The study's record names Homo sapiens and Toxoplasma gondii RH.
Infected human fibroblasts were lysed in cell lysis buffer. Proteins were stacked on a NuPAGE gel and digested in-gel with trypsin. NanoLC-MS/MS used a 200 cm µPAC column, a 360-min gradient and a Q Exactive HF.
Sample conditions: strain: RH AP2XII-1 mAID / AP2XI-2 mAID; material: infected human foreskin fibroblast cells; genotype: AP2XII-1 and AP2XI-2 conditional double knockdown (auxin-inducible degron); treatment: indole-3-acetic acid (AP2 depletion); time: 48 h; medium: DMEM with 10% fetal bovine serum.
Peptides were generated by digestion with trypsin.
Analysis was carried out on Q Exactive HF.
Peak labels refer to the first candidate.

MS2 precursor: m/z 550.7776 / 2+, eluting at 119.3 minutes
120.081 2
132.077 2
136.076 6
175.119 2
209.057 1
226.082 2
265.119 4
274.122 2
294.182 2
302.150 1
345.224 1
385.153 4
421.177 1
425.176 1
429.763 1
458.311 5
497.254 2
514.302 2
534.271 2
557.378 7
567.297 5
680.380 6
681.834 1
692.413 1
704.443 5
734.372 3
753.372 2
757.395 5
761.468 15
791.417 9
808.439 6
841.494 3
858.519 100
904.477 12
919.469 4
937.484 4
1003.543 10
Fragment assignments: 294.182 y2 +FK; 567.297 y4 +C(+57.02)L; 680.380 y5 +L; 808.439 y6 +Q; 937.484 y7 +E; 421.177 b3 +YEQ; 791.417 y6-17; 919.469 y7-18; 265.119 a2; 120.081 imm F; 136.076 imm Y
Suggested sequence: YEQLC(+57.02)LFK
Match probability: 99%
Calculated mass: 1099.5372 Da
Precursor error: +3.1 ppm
Explained intensity: 20%
Bonds covered: 5 of 7
Order not fixed by the main ion series: C5-L6, F7-K8
Apparently also in the isolation window: NQPGFVLLGR/2 at m/z 550.82, with 175.119 y1; 345.224 y3; 458.311 y4; 557.378 y5; 704.443 y6; 761.468 y7; 858.519 y8